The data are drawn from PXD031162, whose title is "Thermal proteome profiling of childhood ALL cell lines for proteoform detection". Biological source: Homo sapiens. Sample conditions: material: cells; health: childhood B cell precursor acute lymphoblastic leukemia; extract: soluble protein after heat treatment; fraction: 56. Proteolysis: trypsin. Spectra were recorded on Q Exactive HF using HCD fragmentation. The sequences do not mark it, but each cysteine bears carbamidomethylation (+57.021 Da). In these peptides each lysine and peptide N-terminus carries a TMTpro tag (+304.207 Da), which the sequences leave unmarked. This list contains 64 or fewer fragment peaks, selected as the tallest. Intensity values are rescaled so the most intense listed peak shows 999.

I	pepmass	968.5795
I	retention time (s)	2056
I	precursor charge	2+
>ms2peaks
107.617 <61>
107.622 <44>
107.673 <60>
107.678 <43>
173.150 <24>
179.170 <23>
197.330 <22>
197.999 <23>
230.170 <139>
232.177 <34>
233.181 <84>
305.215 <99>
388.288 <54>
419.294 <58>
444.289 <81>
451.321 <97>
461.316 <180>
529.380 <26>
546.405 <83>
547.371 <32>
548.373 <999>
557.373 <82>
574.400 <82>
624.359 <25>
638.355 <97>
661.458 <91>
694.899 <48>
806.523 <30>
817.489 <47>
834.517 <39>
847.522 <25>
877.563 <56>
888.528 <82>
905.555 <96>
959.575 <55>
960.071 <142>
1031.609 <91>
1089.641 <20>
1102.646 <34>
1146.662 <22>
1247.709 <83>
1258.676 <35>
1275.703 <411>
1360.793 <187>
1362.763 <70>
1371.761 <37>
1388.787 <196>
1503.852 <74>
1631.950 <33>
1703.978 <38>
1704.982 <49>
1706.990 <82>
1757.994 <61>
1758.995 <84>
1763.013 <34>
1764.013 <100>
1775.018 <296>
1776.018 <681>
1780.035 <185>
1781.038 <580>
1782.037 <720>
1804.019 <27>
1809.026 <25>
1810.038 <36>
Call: RIPYAPSGEIPK
ID confidence: confident
Modifications: only the fixed ones | Molecular formula: C77[13C]14H148N18[15N]4O23 | Mass error: +0.3 ppm | Backbone bonds with an ion: 9 of 11 | Protein: UDP-glucose 6-dehydrogenase (UGDH, O60701) | Residues: 470-481 | Taxon: Homo sapiens | Observed mass: 1935.144 Da | Order not shown by the fragments: P3-Y4, P6-S7
Ions assigned: 305.215 (tag ion), 451.321 (y1), 461.316 (b1), 546.405 (a2), 548.373 (y2), 557.373 (b2-NH3), 574.400 (b2), 638.355 (b9++), 661.458 (y3), 694.899 (b10++), 806.523 (a4), 817.489 (b4-NH3), 834.517 (b4), 847.522 (y5), 877.563 (a5), 888.528 (b5-NH3), 905.555 (b5), 959.575 (precursor-H2O++), 960.071 (precursor-NH3++), 1031.609 (y7), 1089.641 (b7), 1102.646 (y8), 1146.662 (b8), 1247.709 (y9-H2O), 1258.676 (b9-NH3), 1275.703 (b9), 1360.793 (a10), 1362.763 (y10), 1371.761 (b10-NH3), 1388.787 (b10)